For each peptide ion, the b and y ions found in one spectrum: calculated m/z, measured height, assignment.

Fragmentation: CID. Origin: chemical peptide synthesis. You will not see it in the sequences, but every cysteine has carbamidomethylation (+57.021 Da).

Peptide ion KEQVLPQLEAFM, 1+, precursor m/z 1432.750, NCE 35
598.36,17 "b5"
610.29,2 "y5"
695.41,3 "b6"
823.47,9 "b7"
835.40,81 "y7"
936.55,24 "b8"
948.49,17 "y8"
1047.55,6 "y9"
1065.59,42 "b9"
1136.63,48 "b10"
1175.61,3 "y10"
1283.70,100 "b11"
1304.66,3 "y11"

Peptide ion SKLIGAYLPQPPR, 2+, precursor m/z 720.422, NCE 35
216.13,5 "b2"
272.17,1 "y2"
329.22,13 "b3"
354.21,1 "y6(2+)"
369.22,17 "y3"
423.76,5 "b8(2+)"
442.30,27 "b4"
471.26,1 "y8(2+)"
497.28,2 "y4"
499.32,7 "b5"
499.77,2 "y9(2+)"
536.31,1 "b10(2+)"
556.32,3 "y10(2+)"
570.36,23 "b6"
594.34,96 "y5"
612.86,4 "y11(2+)"
676.91,7 "y12(2+)"
707.42,37 "y6"
733.42,16 "b7"
846.51,62 "b8"
870.48,57 "y7"
941.52,25 "y8"
943.56,3 "b9"
998.54,100 "y9"
1071.62,27 "b10"
1111.63,41 "y10"
1168.67,2 "b11"
1224.71,23 "y11"
1265.73,2 "b12"

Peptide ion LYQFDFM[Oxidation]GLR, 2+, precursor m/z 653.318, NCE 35
277.15,21 "b2"
288.20,4 "y2"
320.17,2 "y5(2+)"
345.22,23 "y3"
377.68,4 "y6(2+)"
405.21,32 "b3"
451.22,2 "y7(2+)"
492.26,18 "y4"
515.24,81 "y8(2+)"
552.28,19 "b4"
596.78,35 "y9(2+)"
639.33,40 "y5"
667.31,9 "b5"
754.36,47 "y6"
814.38,7 "b6"
901.42,100 "y7"
961.41,11 "b7"
1029.48,53 "y8"
1131.52,9 "b9"